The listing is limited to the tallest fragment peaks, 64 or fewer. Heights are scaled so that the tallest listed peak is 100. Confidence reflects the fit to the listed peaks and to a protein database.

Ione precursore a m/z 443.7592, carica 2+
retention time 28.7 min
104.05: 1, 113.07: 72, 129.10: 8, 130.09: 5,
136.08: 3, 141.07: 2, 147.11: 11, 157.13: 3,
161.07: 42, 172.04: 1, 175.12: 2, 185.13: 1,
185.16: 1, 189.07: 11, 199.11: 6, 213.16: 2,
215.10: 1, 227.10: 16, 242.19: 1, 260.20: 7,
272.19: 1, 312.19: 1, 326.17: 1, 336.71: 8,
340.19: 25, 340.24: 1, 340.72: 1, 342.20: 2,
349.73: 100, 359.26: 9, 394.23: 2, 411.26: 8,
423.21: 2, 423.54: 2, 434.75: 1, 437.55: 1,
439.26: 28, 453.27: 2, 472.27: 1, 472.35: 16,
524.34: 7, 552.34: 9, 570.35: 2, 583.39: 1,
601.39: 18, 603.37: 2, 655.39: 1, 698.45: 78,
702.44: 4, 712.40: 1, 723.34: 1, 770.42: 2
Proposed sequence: GMPEIVLK, probability 99%
Elemental formula: C40H71N9O11S; Theoretical neutral mass: 885.4994 Da; Backbone bonds with an ion: 6 of 7; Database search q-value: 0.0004; Taxon: Cellulophaga lytica; Measured neutral mass: 885.504 Da
Ions assigned: 104.05 M immonium, 129.10 y1-H2O, 130.09 y1-NH3, 147.11 y1, 161.07 a2, 185.16 int. IV-CO, 189.07 b2, 199.11 int. PE-CO, 213.16 int. IV, 227.10 int. PE, 242.19 y2-H2O, 260.20 y2, 340.19 int. PEI, 340.72 y6-H2O++, 342.20 int. EIV, 349.73 y6++, 359.26 y3, 434.75 prec-H2O++, 439.26 int. PEIV, 472.35 y4, 552.34 int. PEIVL, 583.39 y5-H2O, 601.39 y5, 698.45 y6

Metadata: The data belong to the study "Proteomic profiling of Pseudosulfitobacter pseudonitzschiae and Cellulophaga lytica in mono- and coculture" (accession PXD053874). Species in the dataset: Cellulophaga lytica and Pseudosulfitobacter pseudonitzschiae. Sample conditions: material: cells from agar colonies; medium: RMAR agar (1.2% agar). Proteolytic enzyme: trypsin. Setup: Orbitrap Exploris 480, HCD.